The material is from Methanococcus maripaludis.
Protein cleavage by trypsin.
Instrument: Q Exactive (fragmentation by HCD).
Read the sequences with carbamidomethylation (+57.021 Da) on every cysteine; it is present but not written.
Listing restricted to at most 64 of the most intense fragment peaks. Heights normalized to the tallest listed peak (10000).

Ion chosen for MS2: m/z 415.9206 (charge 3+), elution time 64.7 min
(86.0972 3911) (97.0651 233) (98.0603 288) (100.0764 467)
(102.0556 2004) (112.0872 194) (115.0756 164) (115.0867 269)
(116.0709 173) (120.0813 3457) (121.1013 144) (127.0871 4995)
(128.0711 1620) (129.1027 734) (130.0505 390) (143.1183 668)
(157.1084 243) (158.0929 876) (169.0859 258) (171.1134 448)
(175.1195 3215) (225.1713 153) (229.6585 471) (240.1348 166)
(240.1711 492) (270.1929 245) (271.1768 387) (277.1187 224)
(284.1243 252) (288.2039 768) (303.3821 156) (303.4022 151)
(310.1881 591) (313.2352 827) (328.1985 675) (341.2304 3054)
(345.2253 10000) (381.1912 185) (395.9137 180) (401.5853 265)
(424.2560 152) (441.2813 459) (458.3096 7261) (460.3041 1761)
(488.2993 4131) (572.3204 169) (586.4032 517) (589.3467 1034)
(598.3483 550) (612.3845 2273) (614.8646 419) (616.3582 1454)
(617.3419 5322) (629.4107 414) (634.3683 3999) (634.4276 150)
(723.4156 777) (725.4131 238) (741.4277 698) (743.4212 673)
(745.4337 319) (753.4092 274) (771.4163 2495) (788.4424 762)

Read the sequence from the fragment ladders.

Charge 3+ and m/z 415.9206 put the neutral mass of the precursor at 1244.740 Da.

y ions, from the C-terminus, starting at water plus a proton (19.018):
y1 175.1195: +156.1017 = R
y2 288.2039: +113.0844 = L/I
y3 345.2253: +57.0214 = G
y4 458.3096: +113.0843 = L/I
y5 629.4107: +171.1011 = K(+43.01)
Subtracting the last y ion from MH+: 616.34 = a gap of unknown composition

b-ion ladder, read starting at the N-terminus, from a single proton (1.007):
b2 270.1929: +269.1856 = a gap that may be L/I + R (this step gives no order)
b3 341.2304: +71.0375 = A
b4 488.2993: +147.0689 = F
b5 617.3419: +129.0426 = E
b6 788.4424: +171.1005 = K(+43.01)

Reading, N- to C-terminus: [269.1856 Da]AFEK[+43.0058]LGLR (unresolved stretches are given as masses). Any L could be I.

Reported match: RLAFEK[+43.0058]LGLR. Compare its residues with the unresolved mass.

RL weighs 269.185, for the gap of 269.1856.
Peptide mass: 1244.735 Da (calculated).

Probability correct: 90%
Peak identities: imm L/I (86.0972), imm E (102.0556), imm R-NH3 (112.0872), imm F (120.0813), b2-NH3^2 (127.0871), internal LG-CO (143.1183), y1-H2O (157.1084), y1-NH3 (158.0929), internal LG (171.1134), y1 (175.1195), y4^2 (229.6585), b2 (270.1929), y2-NH3 (271.1768), internal FE (277.1187), y2 (288.2039), a3 (313.2352), y3-NH3 (328.1985), b3 (341.2304), y3 (345.2253), y4-NH3 (441.2813), y4 (458.3096), a4 (460.3041), b4 (488.2993), a5 (589.3467), y5-NH3 (612.3845), b5 (617.3419), y5 (629.4107), y6-NH3 (741.4277), b6-NH3 (771.4163), b6 (788.4424)